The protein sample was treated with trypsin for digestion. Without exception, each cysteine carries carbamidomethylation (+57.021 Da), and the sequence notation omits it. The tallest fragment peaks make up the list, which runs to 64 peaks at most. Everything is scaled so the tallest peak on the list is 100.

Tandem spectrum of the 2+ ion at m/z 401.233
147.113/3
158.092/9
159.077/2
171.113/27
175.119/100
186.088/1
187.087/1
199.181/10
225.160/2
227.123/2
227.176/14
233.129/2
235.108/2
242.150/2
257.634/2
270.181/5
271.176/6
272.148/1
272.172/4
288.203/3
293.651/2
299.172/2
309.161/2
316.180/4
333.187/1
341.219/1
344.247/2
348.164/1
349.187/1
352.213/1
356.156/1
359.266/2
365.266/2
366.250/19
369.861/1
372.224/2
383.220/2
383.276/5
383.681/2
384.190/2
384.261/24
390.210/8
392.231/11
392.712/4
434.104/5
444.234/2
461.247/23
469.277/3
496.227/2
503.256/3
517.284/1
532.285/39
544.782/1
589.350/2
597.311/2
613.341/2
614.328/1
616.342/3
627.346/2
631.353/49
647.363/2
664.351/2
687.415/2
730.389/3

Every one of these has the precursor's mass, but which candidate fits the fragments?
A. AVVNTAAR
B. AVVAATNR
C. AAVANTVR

Result: B, AVVAATNR.

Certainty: 99%
Peak annotations: 158.09 = y1-NH3 | 171.11 = b2 | 175.12 = y1 | 242.15 = internal VAA | 270.18 = b3 | 316.18 = y6^2 | 341.22 = b4 | 390.21 = y3 | 392.23 = prec-H2O^2 | 461.25 = y4 | 532.29 = y5 | 613.34 = y6-H2O | 614.33 = y6-NH3 | 627.35 = b7 | 631.35 = y6